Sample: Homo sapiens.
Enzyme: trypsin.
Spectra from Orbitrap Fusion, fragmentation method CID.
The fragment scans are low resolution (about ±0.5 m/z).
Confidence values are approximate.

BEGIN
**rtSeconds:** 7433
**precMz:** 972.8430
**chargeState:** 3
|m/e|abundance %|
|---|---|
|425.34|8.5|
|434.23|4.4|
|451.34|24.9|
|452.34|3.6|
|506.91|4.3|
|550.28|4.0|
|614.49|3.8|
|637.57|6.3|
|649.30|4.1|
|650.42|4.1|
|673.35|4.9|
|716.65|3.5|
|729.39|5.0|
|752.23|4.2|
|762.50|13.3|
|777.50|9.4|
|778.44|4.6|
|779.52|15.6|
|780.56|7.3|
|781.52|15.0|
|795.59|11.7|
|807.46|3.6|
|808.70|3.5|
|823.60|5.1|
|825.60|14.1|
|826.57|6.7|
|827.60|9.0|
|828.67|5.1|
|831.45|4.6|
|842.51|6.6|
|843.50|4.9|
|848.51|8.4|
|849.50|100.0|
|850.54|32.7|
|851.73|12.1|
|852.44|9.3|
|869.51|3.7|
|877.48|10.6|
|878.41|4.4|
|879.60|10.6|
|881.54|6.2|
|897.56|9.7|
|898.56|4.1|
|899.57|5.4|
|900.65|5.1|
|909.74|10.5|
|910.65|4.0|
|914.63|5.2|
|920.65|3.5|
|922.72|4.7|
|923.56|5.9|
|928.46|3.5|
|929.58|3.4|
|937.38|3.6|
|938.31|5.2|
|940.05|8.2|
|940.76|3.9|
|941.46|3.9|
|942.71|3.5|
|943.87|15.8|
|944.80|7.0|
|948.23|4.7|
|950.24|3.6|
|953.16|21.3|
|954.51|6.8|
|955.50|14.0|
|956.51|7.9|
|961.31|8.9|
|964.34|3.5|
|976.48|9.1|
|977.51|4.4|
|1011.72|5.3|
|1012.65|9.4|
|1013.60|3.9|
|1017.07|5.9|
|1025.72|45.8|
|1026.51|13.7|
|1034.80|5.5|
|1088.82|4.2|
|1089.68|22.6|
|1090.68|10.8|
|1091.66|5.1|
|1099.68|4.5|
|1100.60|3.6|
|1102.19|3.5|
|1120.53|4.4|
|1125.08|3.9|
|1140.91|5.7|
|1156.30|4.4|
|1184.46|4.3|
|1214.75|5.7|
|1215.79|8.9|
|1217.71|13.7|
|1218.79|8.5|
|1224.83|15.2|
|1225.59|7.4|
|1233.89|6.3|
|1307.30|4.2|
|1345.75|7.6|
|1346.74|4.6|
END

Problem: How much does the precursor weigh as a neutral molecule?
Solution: 2915.507 Da, the result of (m/z minus 1.00728) times 3.

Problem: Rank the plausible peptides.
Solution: [+304.2071]-ESQIDVLQQDELDSYPDSVK[+304.2071]
Probability: 99%

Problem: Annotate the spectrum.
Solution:
y1: 451.34
y5: 849.50
y5 2+: 425.34
y6: 1012.65
y7: 1099.68
y8: 1214.75
b3: 649.30
b4: 762.50
b5: 877.48
b6: 976.48
b7: 1089.68
b8: 1217.71
b9: 1345.75
b11 2+: 795.59
b12 2+: 852.44
b13 2+: 909.74
b14 2+: 953.16
y11-H2O 2+: 777.50
b15-H2O 2+: 1025.72
b19-H2O 2+: 1224.83
y1 13C: 452.34
b5 13C: 878.41
b6 13C: 977.51
y6 13C: 1013.60
b7 13C: 1090.68
y7 13C: 1100.60
b8 13C: 1218.79
b9 13C: 1346.74

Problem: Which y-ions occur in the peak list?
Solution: y1, y5, y6, y7 and y8.

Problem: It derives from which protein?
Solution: Nectin-3 (NECTIN3, Q9NQS3), residues 452 to 471.